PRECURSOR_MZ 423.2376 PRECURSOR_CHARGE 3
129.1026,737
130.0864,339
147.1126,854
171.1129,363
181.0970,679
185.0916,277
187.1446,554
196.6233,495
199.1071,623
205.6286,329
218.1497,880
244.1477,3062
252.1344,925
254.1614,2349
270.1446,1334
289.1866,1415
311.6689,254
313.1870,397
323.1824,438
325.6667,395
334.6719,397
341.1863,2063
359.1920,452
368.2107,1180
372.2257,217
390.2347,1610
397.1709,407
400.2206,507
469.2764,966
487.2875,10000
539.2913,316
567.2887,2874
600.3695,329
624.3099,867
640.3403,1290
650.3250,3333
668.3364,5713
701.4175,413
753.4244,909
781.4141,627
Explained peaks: 129.1026 y1-18 | 130.0864 y1-17 | 147.1126 y1 | 171.1129 PT-28 internal | 181.0970 PT-18 internal | 185.0916 PS internal | 199.1071 PT internal | 218.1497 y2 | 244.1477 y5^2 | 252.1344 PTA-18 internal | 254.1614 b2 | 270.1446 PTA internal | 289.1866 y3 | 323.1824 b3-18 | 325.6667 b6-18^2 | 334.6719 b6^2 | 372.2257 y4-18 | 390.2347 y4 | 469.2764 y5-18 | 487.2875 y5 | 539.2913 a5 | 567.2887 b5 | 600.3695 y6 | 640.3403 a6 | 650.3250 b6-18 | 668.3364 b6 | 701.4175 y7 | 753.4244 a7 | 781.4141 b7
Proposed sequence: RPSPETIPTAAK, probability 99%
Modified residues: none | Elemental formula: C55H94N16O18 | Monoisotopic mass: 1266.6932 Da | Matched intensity: 85% | Protein match: Branched-chain-amino-acid aminotransferase (ilvE, A1B595) | Observed mass: 1266.691 Da | Stretches of unproven order: R1-P2, S3-E5

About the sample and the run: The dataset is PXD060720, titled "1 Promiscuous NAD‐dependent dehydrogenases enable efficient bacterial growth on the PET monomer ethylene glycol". Species: Paracoccus denitrificans SD1. Protein digestion was performed with trypsin. Precursors were fragmented using HCD; instrument: Orbitrap Exploris 480.